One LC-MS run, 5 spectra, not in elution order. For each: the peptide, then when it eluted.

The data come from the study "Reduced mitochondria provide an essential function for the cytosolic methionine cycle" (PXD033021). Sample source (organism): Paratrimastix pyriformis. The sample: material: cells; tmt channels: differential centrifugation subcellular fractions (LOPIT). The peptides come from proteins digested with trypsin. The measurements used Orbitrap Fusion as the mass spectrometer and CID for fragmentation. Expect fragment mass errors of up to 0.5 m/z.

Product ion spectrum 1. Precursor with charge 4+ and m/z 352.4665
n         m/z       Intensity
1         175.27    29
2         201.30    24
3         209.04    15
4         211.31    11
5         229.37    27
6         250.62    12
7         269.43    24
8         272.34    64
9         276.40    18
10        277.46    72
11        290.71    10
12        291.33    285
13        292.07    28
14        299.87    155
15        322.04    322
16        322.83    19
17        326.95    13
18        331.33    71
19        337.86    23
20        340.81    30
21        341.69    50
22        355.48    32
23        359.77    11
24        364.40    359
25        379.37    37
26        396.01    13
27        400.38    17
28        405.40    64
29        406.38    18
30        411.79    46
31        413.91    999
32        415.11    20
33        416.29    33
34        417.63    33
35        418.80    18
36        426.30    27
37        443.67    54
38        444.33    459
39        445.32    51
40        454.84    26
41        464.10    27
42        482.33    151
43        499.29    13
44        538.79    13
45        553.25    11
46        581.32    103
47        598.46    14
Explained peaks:
m/z 175.27: y1
m/z 272.34: y2
m/z 299.87: y5++
m/z 364.40: y6++
m/z 413.91: y7++
m/z 322.04: y8+++
m/z 331.33: b1
m/z 444.33: b2
m/z 581.32: b3
m/z 454.84: b6++
m/z 291.33: b3++ or y5-NH3++
m/z 482.33: y8++ or y4-NH3
m/z 445.32: b2 iso1
Candidate: (+229.16)-TIHVEVARPR
Match probability: 0.99
Eluted at 48.3 min

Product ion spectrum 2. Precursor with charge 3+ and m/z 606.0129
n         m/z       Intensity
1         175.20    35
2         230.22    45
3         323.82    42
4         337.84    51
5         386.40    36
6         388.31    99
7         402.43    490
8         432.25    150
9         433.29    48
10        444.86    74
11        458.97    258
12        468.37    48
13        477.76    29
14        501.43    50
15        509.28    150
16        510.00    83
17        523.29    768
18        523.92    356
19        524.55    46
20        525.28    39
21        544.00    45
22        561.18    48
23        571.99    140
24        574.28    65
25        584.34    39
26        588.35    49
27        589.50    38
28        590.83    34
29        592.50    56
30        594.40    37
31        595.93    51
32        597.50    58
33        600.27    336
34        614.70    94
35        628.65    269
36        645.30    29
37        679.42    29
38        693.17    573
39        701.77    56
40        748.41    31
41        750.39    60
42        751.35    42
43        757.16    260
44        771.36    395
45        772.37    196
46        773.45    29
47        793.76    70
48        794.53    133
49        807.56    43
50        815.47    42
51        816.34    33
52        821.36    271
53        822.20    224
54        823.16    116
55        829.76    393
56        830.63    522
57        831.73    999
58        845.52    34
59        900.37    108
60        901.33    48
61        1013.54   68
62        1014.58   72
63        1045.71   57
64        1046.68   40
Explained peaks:
m/z 175.20: y1
m/z 432.25: y3
m/z 561.18: y4
m/z 771.36: y6
m/z 386.40: y6++
m/z 900.37: y7
m/z 1013.54: y8
m/z 750.39: y10++
m/z 402.43: b3++
m/z 458.97: b4++
m/z 1045.71: b5
m/z 523.29: b5++
m/z 628.65: b7++
m/z 693.17: b8++
m/z 757.16: b9++
m/z 821.36: b10++
m/z 571.99: y9++ or b6++
m/z 600.27: precursor-H2O+++
m/z 433.29: y3 iso1
m/z 772.37: y6 iso1
m/z 901.33: y7 iso1
m/z 1046.68: b5 iso1
Candidate: (+229.16)-SK(+229.16)EIEPLEQER
Match probability: 0.99
Eluted at 64.8 min

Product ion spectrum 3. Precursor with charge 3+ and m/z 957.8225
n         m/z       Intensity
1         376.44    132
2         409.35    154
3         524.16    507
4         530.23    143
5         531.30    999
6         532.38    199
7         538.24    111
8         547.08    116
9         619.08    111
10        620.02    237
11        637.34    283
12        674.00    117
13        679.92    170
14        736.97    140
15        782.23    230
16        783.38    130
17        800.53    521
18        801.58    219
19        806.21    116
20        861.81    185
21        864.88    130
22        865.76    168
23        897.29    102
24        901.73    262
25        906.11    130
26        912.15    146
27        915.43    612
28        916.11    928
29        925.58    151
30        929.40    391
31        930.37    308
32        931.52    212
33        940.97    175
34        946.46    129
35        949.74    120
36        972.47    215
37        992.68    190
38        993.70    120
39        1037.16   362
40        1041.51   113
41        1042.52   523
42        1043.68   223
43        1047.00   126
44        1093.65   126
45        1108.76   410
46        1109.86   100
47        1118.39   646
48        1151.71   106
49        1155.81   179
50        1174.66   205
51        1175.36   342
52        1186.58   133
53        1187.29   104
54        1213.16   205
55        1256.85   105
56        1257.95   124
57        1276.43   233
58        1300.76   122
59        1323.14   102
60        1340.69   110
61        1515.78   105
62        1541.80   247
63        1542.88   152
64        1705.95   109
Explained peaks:
m/z 409.35: y3
m/z 524.16: y4
m/z 637.34: y5
m/z 800.53: y6
m/z 929.40: y7
m/z 1042.52: y8
m/z 531.30: b3
m/z 992.68: b8
m/z 1093.65: b9
m/z 915.43: b15++
m/z 972.47: b16++
m/z 1118.39: b18++
m/z 1174.66: b19++
m/z 532.38: b3 iso1
m/z 801.58: y6 iso1
m/z 993.70: b8 iso1
m/z 1043.68: y8 iso1
Candidate: (+229.16)-ETAPPGPITYTC(+57.02)AQLLEYLDSFR
Match probability: 0.99
Eluted at 172.0 min

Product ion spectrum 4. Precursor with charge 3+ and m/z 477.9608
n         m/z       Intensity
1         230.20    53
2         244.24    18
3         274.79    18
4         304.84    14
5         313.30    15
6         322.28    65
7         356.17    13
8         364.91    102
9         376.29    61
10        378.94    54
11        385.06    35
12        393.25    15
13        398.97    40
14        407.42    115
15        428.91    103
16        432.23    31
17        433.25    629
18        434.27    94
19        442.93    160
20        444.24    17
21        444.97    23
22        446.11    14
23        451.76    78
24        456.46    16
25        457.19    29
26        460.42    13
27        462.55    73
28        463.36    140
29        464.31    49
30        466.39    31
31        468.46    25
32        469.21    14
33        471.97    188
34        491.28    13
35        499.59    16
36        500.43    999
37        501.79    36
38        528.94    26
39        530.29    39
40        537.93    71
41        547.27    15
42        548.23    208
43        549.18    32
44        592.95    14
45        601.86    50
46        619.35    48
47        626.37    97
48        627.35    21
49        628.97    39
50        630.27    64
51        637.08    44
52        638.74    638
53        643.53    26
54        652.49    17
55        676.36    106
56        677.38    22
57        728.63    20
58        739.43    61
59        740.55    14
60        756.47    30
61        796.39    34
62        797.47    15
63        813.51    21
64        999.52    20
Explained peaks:
m/z 376.29: y1
m/z 433.25: y2
m/z 548.23: y3
m/z 619.35: y4
m/z 676.36: y5
m/z 643.53: b4
m/z 322.28: b4++
m/z 756.47: b5
m/z 378.94: b5++
m/z 813.51: b6
m/z 407.42: b6++
m/z 442.93: b7++
m/z 999.52: b8
m/z 500.43: b8++
m/z 528.94: b9++
m/z 530.29: y3-H2O
m/z 626.37: b4-NH3
m/z 739.43: b5-NH3
m/z 471.97: precursor-H2O+++
m/z 434.27: y2 iso1
m/z 549.18: y3 iso1
m/z 627.35: b4-NH3 iso1
m/z 677.38: y5 iso1
m/z 740.55: b5-NH3 iso1
Candidate: (+229.16)-RVTGIGADGK(+229.16)
Match probability: 0.99
Eluted at 51.8 min

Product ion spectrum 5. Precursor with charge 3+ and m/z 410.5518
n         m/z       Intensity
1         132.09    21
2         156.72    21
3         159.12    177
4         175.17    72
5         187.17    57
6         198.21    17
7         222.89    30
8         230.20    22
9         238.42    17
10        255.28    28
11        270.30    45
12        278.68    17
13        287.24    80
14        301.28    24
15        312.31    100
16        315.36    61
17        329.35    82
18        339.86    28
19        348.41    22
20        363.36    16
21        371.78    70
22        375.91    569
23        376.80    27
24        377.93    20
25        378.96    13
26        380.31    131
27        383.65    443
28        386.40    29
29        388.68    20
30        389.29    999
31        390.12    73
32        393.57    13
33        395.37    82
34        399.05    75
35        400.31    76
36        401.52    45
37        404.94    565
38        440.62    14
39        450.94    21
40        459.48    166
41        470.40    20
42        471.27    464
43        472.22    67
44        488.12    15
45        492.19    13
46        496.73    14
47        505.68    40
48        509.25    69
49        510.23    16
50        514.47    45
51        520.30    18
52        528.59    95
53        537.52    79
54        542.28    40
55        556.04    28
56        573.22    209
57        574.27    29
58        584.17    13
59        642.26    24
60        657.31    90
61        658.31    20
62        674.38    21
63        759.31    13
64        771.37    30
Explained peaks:
m/z 175.17: y1
m/z 312.31: y2
m/z 573.22: y4
m/z 287.24: y4++
m/z 380.31: y5++
m/z 400.31: b2
m/z 471.27: b3
m/z 657.31: b4
m/z 771.37: b5
m/z 528.59: b7++
m/z 329.35: b1 or b4++
m/z 459.48: y3 or b6++
m/z 404.94: precursor-H2O+++
m/z 159.12: imm W
m/z 472.22: b3 iso1
m/z 574.27: y4 iso1
m/z 658.31: b4 iso1
Candidate: (+229.16)-VAAWNM(+15.99)HR
Match probability: 0.99
Eluted at 46.4 min